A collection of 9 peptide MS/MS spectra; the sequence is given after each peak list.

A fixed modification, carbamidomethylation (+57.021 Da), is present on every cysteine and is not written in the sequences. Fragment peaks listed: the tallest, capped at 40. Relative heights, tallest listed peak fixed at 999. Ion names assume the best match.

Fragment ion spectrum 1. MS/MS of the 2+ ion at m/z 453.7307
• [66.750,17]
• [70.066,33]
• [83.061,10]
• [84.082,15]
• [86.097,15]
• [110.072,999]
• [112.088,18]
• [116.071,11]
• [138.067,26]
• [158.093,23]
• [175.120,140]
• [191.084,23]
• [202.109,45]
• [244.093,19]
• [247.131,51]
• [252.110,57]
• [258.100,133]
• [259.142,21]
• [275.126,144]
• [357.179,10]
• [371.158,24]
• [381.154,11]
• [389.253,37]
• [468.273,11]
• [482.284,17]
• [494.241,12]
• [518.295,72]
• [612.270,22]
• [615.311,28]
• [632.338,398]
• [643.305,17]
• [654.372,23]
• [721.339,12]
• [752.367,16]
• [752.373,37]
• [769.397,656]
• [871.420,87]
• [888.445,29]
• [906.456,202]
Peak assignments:
- 175.120: y1
- 389.253: y3
- 518.295: y4
- 632.338: y5
- 769.397: y6
- 275.126: b2
- 158.093: y1-NH3
- 259.142: y2-NH3
- 615.311: y5-NH3
- 752.367: y6-NH3
- 371.158: b3-H2O
- 247.131: a2
- 906.456: precursor
- 244.093: int(NE)
- 252.110: int(HN)
- 357.179: int(NEL)
- 381.154: int(HNE)
- 494.241: int(HNEL)
- 86.097: L/I immonium
- 110.072: H immonium
- 112.088: R-NH3 immonium
Top candidate: HHNELTR
ID confidence: 99%
Also possible: n/a
Matched intensity: 84% | Backbone bonds with an ion: 5 of 6 | Measured neutral mass: 905.447 Da

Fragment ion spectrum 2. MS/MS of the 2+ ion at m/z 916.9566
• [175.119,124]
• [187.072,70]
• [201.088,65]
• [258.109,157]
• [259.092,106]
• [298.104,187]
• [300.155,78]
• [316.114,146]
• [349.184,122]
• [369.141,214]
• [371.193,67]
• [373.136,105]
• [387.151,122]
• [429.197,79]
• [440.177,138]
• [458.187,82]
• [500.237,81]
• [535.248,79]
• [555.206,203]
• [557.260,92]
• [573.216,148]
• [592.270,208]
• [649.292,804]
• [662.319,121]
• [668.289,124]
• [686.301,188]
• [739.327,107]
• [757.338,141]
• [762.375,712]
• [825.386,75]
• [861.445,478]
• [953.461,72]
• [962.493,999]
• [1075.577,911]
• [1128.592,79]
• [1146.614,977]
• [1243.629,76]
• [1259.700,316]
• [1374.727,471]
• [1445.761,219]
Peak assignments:
- 175.119: y1
- 349.184: y3
- 535.248: y5
- 592.270: y6
- 649.292: y7
- 762.375: y8
- 861.445: y9
- 962.493: y10
- 1075.577: y11
- 1146.614: y12
- 1259.700: y13
- 1374.727: y14
- 1445.761: y15
- 201.088: b2
- 316.114: b3
- 387.151: b4
- 458.187: b5
- 573.216: b6
- 686.301: b7
- 757.338: b8
- 298.104: b3-H2O
- 369.141: b4-H2O
- 440.177: b5-H2O
- 555.206: b6-H2O
- 668.289: b7-H2O
- 739.327: b8-H2O
- 953.461: b10-H2O
- 187.072: int(AD)
- 258.109: int(ADA)
- 300.155: int(ADL)
- 371.193: int(AADL)
- 373.136: int(DAAD)
Top candidate: EADAADLALTVLGGGESSR picked at isotope +1
ID confidence: 90%
Also possible: n/a
Matched intensity: 93% | Backbone bonds with an ion: 15 of 18 | Measured neutral mass: 1831.899 Da (M+1 peak)

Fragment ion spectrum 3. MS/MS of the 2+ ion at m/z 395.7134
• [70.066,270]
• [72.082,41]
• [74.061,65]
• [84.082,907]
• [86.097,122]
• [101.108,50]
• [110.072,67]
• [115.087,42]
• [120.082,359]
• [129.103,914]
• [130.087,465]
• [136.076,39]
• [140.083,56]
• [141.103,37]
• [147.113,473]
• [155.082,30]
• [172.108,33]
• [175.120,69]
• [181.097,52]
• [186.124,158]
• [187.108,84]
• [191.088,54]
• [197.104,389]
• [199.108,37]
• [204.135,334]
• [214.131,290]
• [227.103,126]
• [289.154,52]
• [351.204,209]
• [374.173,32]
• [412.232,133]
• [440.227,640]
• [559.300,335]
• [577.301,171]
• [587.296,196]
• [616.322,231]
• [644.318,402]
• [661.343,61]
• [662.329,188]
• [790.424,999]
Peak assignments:
- 147.113: y1
- 204.135: y2
- 351.204: y3
- 577.301: y5
- 289.154: y5²⁺
- 214.131: b2
- 440.227: b4
- 587.296: b5
- 644.318: b6
- 129.103: y1-H2O
- 130.087: y1-NH3
- 186.124: y2-H2O
- 187.108: y2-NH3
- 197.104: b2-NH3
- 412.232: a4
- 559.300: a5
- 616.322: a6
- 790.424: precursor
- 199.108: int(PE-CO)
- 227.103: int(PE)
- 374.173: int(PEF)
- 70.066: P immonium
- 84.082: K-NH3 immonium
- 101.108: K immonium
- 120.082: F immonium
Top candidate: GRPEFGK
ID confidence: 95%
Also possible: n/a
Matched intensity: 90% | Backbone bonds with an ion: 4 of 6 | Organism: Streptomyces rimosus | Measured neutral mass: 789.412 Da

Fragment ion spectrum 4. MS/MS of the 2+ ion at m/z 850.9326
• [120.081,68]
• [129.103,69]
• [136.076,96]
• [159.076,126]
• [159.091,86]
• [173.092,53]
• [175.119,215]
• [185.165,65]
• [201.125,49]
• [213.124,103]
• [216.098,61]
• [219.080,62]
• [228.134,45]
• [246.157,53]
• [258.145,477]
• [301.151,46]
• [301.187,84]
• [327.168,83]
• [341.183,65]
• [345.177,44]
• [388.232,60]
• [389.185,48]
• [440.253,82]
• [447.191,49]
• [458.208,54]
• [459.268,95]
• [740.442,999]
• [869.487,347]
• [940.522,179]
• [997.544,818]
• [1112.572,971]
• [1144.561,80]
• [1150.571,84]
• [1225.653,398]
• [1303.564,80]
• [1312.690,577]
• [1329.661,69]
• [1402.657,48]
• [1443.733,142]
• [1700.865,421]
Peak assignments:
- 175.119: y1
- 246.157: y2
- 388.232: y4
- 459.268: y5
- 740.442: y8
- 869.487: y9
- 940.522: y10
- 997.544: y11
- 1112.572: y12
- 1225.653: y13
- 1312.690: y14
- 1443.733: y15
- 159.076: b2
- 258.145: b3
- 389.185: b4
- 458.208: b5-H2O
- 1700.865: precursor
- 201.125: int(SL)
- 219.080: int(MS)
- 447.191: int(MSLD)
Top candidate: TGVMSLDGAEPALAAAAR
ID confidence: 99%
Also possible: n/a
Matched intensity: 81% | Backbone bonds with an ion: 13 of 17 | Organism: Streptomyces rimosus | Measured neutral mass: 1699.851 Da

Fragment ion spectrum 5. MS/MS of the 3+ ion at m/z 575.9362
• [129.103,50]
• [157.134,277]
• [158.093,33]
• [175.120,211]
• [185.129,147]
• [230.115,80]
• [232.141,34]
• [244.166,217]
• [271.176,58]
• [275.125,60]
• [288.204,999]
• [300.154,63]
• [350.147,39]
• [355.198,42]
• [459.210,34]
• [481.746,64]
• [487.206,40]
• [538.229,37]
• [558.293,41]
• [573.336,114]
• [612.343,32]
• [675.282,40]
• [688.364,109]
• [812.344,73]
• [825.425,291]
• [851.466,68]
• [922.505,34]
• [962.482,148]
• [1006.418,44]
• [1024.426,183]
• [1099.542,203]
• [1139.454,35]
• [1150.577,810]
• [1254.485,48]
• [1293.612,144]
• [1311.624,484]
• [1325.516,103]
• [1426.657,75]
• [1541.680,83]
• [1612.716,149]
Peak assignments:
- 175.120: y1
- 288.204: y2
- 573.336: y5
- 688.364: y6
- 825.425: y7
- 962.482: y8
- 481.746: y8²⁺
- 1099.542: y9
- 1311.624: y11
- 1426.657: y12
- 1541.680: y13
- 1612.716: y14
- 185.129: b2
- 300.154: b3
- 158.093: y1-NH3
- 271.176: y2-NH3
- 1293.612: y11-H2O
- 157.134: a2
- 275.125: int(HH)
- 350.147: int(PDH)
- 487.206: int(PDHH)
Top candidate: LADDPDHHHDAVDIR
ID confidence: 99%
Also possible: n/a
Matched intensity: 65% | Backbone bonds with an ion: 11 of 14 | Organism: Streptomyces rimosus | Measured neutral mass: 1724.787 Da

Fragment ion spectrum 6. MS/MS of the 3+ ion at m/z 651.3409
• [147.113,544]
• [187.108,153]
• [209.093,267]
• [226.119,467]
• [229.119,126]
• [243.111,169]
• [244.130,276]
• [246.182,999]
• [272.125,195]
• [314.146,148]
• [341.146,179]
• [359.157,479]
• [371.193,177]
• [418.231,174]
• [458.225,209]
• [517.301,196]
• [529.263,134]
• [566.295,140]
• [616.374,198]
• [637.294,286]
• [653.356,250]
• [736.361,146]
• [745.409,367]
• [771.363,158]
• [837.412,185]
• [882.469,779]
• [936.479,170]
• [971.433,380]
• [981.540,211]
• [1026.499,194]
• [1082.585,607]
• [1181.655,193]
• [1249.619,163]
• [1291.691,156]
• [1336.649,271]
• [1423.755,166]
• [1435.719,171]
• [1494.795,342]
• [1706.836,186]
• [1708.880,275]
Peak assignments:
- 147.113: y1
- 246.182: y2
- 418.231: y4
- 517.301: y5
- 616.374: y6
- 745.409: y7
- 882.469: y8
- 981.540: y9
- 1082.585: y10
- 1181.655: y11
- 1423.755: y13
- 1494.795: y14
- 1708.880: y16
- 244.130: b2
- 359.157: b3
- 458.225: b4
- 529.263: b5
- 771.363: b7
- 1336.649: b12
- 1435.719: b13
- 1706.836: b16
- 1291.691: y12-H2O
- 226.119: b2-H2O
- 341.146: b3-H2O
- 229.119: int(EV)
- 243.111: int(NQ)
- 272.125: int(VGD)
- 314.146: int(ANQ)
- 371.193: int(VVGD)
Top candidate: DKDVANQVTVHEVVGDVK
ID confidence: 99%
Also possible: n/a
Matched intensity: 79% | Backbone bonds with an ion: 14 of 17 | Organism: Streptomyces rimosus | Measured neutral mass: 1951.001 Da

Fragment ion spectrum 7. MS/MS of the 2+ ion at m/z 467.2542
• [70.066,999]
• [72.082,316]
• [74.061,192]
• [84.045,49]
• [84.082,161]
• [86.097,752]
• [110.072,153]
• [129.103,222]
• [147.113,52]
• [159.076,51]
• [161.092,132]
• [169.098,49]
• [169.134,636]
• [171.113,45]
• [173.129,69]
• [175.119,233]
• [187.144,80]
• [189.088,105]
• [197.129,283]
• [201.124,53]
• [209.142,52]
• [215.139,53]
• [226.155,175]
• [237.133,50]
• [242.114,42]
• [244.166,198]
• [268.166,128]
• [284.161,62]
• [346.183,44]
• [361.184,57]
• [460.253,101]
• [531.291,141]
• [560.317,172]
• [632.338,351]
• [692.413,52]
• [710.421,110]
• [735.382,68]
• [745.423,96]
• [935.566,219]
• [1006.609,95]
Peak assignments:
- 175.119: y1
- 361.184: y3
- 460.253: y4
- 531.291: y5
- 632.338: y6
- 745.423: y7
- 189.088: b2
- 284.161: b3-H2O
- 74.061: a1
- 161.092: a2
- 72.082: V immonium
- 86.097: L/I immonium
Top candidate: TSLTAVADR
ID confidence: 99%
Also possible: n/a
Matched intensity: 37% | Backbone bonds with an ion: 6 of 8 | Organism: Streptomyces rimosus | Measured neutral mass: 932.494 Da

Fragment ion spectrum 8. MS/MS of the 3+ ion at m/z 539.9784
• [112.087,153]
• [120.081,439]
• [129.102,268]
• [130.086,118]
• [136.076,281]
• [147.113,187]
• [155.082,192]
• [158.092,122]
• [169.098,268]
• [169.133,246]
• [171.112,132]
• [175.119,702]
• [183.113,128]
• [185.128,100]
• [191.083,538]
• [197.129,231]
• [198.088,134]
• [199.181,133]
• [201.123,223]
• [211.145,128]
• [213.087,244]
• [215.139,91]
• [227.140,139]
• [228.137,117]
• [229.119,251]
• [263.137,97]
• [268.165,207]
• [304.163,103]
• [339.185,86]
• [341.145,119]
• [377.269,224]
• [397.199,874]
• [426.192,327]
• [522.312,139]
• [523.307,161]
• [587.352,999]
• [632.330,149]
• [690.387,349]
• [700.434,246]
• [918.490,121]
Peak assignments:
- 175.119: y1
- 304.163: y2
- 587.352: y5
- 700.434: y6
- 690.387: b6
- 918.490: b8
- 158.092: y1-NH3
- 112.087: R-NH3 immonium
- 136.076: Y immonium
Top candidate: KYEGLVVEIGLLER
ID confidence: 90%
Also possible: n/a
Matched intensity: 31% | Backbone bonds with an ion: 5 of 13 | Organism: Streptomyces rimosus | Measured neutral mass: 1616.913 Da

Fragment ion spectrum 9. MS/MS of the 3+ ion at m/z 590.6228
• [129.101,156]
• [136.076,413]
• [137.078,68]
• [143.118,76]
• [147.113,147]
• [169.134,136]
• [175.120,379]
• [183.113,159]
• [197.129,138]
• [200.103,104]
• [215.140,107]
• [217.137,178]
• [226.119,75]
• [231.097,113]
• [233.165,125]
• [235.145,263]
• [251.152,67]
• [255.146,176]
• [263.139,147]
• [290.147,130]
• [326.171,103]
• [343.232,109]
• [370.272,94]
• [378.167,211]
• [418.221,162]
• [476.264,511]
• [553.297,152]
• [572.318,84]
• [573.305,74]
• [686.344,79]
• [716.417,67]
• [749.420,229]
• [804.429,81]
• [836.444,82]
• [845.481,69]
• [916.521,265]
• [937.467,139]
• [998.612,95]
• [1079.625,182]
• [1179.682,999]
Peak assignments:
- 147.113: y1
- 183.113: y3²⁺
- 553.297: y5
- 749.420: y7
- 836.444: y8
- 129.101: y1-H2O
- 233.165: a2
Top candidate: IFGAQAEGCSPVSTAFK
ID confidence: 90%
Also possible: n/a
Matched intensity: 15% | Backbone bonds with an ion: 5 of 16 | Organism: Streptomyces rimosus | Measured neutral mass: 1768.847 Da

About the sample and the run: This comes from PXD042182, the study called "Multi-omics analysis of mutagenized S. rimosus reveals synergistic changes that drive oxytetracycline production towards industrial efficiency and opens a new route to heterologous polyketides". Biological source: Streptomyces rimosus subsp. rimosus. Digest: trypsin. These spectra were measured on Q Exactive HF. Where isotope peaks gave a fragment's charge, it was converted to its singly charged m/z.